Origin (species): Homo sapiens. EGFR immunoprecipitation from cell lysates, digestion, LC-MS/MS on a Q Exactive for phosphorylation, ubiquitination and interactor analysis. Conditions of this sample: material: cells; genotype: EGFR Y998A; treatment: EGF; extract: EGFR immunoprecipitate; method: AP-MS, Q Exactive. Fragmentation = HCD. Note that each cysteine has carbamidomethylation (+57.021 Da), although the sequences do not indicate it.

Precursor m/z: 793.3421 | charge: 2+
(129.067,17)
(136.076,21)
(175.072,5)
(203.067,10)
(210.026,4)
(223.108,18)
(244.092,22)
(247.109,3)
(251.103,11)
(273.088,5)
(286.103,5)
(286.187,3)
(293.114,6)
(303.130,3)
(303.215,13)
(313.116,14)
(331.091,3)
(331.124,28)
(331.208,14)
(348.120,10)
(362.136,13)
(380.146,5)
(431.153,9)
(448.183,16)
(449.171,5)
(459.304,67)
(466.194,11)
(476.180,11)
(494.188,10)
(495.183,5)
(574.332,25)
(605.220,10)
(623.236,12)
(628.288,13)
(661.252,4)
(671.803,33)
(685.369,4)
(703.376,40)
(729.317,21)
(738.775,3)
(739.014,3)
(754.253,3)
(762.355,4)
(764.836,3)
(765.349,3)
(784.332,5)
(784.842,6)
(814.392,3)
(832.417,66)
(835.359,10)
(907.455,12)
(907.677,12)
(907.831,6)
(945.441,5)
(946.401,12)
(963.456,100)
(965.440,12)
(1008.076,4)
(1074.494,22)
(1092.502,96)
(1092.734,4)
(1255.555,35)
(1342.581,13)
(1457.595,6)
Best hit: GADSYEMEEDGVRK, confident, 99%
Chemical formula: C64H100N18O27S
Calculated monoisotopic mass: 1584.6726 Da
Share of listed intensity explained: 81%
Protein's organism: Homo sapiens
Measured neutral mass: 1584.670 Da
Order taken from the database: G11-V12, R13-K14
Ions assigned: 129.067 (b2); 136.076 (Imm-Y); 175.072 (DS-28 internal); 203.067 (DS internal); 223.108 (SY-28 internal); 244.092 (b3); 251.103 (SY internal); 286.187 (y2-17); 293.114 (YE internal); 303.130 (a4); 303.215 (y2); 313.116 (b4-18); 331.124 (b4); 362.136 (SYE-18 internal); 380.146 (SYE internal); 459.304 (y4); 466.194 (a5); 476.180 (b5-18); 494.188 (b5); 574.332 (y5); 605.220 (b6-18); 623.236 (b6); 628.288 (y10^2); 671.803 (y11^2); 685.369 (y6-18); 703.376 (y6); 729.317 (y12^2); 764.836 (y13^2); 784.332 (precursor-18^2); 784.842 (precursor-17^2); 832.417 (y7); 945.441 (y8-18); 963.456 (y8); 1074.494 (y9-18); 1092.502 (y9); 1255.555 (y10); 1342.581 (y11)